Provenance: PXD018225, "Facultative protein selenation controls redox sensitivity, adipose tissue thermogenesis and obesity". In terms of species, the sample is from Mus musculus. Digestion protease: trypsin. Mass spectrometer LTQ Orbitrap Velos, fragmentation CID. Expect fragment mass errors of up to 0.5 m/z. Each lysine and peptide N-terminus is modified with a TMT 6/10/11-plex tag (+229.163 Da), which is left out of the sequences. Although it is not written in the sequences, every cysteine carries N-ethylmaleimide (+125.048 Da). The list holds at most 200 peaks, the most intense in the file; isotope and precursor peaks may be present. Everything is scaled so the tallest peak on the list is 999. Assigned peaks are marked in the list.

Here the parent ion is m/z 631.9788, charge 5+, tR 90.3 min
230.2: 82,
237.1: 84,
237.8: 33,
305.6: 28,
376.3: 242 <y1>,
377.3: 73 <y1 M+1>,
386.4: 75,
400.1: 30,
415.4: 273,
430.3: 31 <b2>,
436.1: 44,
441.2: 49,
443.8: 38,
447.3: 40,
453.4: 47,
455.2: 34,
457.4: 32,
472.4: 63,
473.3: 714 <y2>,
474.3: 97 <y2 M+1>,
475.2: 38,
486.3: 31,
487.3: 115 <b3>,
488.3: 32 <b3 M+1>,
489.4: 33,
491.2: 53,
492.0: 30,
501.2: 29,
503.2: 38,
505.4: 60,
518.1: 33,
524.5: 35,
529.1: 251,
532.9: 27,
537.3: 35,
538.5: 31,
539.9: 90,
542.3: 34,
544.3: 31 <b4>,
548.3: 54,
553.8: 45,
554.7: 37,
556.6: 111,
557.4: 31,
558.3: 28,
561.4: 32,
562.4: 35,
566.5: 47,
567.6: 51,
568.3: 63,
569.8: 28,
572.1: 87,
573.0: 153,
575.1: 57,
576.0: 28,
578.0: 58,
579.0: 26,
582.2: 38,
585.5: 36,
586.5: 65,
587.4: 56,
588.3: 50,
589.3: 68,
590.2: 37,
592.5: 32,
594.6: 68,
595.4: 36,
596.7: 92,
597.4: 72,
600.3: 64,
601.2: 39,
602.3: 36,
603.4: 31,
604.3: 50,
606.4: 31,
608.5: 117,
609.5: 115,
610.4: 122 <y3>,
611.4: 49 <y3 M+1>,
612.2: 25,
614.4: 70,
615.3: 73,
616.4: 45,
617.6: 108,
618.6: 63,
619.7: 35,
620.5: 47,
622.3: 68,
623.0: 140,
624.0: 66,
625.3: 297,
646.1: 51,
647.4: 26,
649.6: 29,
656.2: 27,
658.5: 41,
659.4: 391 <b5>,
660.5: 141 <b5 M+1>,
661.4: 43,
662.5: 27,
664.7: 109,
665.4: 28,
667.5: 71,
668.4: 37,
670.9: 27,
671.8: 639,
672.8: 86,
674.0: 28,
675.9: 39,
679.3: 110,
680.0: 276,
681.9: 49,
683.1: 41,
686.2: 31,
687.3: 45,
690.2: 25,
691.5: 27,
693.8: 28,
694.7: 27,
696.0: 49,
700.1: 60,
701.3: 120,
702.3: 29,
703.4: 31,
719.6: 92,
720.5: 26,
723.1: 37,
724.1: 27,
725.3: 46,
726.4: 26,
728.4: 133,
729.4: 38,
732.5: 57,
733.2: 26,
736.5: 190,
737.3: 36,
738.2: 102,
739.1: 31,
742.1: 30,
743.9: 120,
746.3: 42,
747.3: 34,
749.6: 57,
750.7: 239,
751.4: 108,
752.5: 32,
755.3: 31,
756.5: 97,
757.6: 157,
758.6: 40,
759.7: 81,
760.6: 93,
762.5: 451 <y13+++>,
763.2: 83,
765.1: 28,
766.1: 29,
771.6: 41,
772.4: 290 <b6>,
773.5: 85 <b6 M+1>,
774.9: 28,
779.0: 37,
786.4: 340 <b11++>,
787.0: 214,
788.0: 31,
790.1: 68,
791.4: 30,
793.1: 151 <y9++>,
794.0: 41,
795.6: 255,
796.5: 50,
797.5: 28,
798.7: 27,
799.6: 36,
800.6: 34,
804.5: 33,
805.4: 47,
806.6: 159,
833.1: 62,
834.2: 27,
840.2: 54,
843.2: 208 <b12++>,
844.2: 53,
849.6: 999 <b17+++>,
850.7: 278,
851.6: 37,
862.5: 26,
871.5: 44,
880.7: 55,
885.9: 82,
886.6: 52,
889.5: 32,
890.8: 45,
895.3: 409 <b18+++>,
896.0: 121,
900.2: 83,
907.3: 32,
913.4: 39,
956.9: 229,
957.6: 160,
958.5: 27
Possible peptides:
  TVGGDLVEKVDLIDKFEHPK (99%)
Mods: only the fixed ones | Formula: C133[13C]16H243N29[15N]4O40 | Calculated mass: 3154.8413 Da | Precursor error: +5.2 ppm | Intensity explained: 29% | Cleavages seen: 11 of 19 | Organism: Mus musculus | Measured neutral mass: 3154.858 Da